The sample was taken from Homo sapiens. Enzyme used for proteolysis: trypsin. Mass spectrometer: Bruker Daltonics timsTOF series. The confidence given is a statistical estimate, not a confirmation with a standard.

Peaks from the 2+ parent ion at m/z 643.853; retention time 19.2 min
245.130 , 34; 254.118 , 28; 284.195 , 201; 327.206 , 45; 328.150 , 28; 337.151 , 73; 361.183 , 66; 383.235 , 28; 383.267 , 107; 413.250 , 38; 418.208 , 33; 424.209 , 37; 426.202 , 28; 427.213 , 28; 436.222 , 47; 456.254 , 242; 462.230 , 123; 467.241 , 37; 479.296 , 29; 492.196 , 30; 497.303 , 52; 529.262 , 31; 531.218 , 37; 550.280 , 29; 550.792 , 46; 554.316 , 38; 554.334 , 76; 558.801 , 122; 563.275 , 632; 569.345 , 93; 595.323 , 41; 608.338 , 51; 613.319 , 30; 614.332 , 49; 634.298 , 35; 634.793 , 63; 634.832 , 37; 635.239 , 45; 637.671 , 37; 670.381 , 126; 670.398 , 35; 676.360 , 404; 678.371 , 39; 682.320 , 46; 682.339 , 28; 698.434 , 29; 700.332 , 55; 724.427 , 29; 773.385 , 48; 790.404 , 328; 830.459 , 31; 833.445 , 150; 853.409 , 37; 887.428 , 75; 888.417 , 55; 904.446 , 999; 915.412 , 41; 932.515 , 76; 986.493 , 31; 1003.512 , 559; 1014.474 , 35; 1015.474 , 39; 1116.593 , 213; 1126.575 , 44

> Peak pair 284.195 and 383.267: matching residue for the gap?
The two peaks differ by 99.072; this matches valine (V), residue mass 99.068.

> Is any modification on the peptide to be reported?
No, none.

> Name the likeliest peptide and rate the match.
AVLVNNITTGER
Confidence: 99%

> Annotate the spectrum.
904.446 [y8], 563.275 [y5], 1003.512 [y9], 676.360 [y6], 790.404 [y7], 1116.593 [y10], 284.195 [b3], 462.230 [y4], 558.801 [y10^2], 383.267 [b4], 887.428 [y8-NH3], 361.183 [y3], 497.303 [b5], 608.338 [y11^2], 773.385 [y7-NH3], 986.493 [y9-NH3], 724.427 [b7], 479.296 [b5-H2O]
Likely interfering peptide: EPQVYTLPPSR, charge 2, m/z 643.84; its peaks: 456.254 [y4], 670.381 [y6], 833.445 [y7], 932.515 [y8]